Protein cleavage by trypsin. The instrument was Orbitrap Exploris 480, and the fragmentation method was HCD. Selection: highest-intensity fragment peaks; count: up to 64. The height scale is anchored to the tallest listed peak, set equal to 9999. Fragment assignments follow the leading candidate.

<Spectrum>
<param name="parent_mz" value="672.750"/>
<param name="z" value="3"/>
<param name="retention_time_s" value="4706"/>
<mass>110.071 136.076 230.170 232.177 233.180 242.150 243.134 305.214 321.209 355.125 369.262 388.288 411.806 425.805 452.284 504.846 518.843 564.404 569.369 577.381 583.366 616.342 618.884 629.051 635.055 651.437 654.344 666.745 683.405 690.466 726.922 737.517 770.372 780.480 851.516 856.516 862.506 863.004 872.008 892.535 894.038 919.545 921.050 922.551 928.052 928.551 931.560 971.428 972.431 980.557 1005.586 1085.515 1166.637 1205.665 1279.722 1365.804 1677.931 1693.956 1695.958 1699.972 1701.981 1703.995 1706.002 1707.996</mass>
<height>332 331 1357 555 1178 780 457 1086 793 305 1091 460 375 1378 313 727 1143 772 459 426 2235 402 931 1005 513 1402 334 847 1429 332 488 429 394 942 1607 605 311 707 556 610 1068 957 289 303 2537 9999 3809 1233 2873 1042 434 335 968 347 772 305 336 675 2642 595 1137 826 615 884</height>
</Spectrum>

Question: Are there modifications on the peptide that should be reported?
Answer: Yes - a TMTpro tag on the N-terminus, a TMTpro tag on K1 and a TMTpro tag on K10.

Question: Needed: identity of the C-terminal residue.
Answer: Lysine [K].

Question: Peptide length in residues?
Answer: It has 10 residues.

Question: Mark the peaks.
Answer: y2 +LK[+304.2071] at 564.404; y3 +S at 651.437; y4 +E at 780.480; y8 at 1166.637; y9 +L at 1279.722; b1 +[+304.2071]-K[+304.2071] at 737.517; b1 2+ at 369.262; b2 2+ +L at 425.805; b4 2+ +SA at 504.846; b5 2+ +E at 569.369; b6 2+ +V at 618.884; b7 +E at 1365.804; b7 2+ at 683.405; b8 2+ +S at 726.922; y5-NH3 at 862.506; prec-H2O 3+ at 666.745; whole tag at 305.214

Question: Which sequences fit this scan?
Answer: {"[+304.2071]-K[+304.2071]LSAEVESLK[+304.2071]": "90%"}